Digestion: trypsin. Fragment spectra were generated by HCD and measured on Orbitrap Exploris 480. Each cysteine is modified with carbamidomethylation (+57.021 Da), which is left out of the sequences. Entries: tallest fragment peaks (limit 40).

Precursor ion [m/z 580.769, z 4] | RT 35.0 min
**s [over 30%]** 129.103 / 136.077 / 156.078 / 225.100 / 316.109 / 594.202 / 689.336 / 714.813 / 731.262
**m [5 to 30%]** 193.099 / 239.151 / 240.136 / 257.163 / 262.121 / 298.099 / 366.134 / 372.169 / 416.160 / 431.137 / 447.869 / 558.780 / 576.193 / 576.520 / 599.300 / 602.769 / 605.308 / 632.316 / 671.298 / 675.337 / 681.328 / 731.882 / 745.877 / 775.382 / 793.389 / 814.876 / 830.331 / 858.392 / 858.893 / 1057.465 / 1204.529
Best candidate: KQQGYSTVSHFNIVHYDCH
Certainty: 99%
Molecular formula: C102H146N30O31S; Bonds covered: 15 of 18; Termini: one end was not made by the enzyme
Marked peaks: 136.077 [imm Y], 156.078 [y1], 225.100 [int SH], 239.151 [b2-H2O], 240.136 [b2-NH3], 257.163 [b2], 262.121 [int FN], 298.099 [y2-H2O], 316.109 [y2], 366.134 [y5^2], 372.169 [int SHF], 416.160 [int HYD], 431.137 [y3], 447.869 [y10^3], 558.780 [b10^2], 576.193 [y4-H2O], 576.520 [prec-NH3^4], 594.202 [y4], 602.769 [y9^2], 605.308 [b5], 632.316 [b11^2], 671.298 [y10^2], 689.336 [b12^2], 714.813 [y11^2], 731.262 [y5], 745.877 [b13^2], 775.382 [b7-H2O], 793.389 [b7], 814.876 [y13^2], 830.331 [y6], 858.392 [y14^2], 858.893 [y14^2 iso1], 1057.465 [y8], 1204.529 [y9]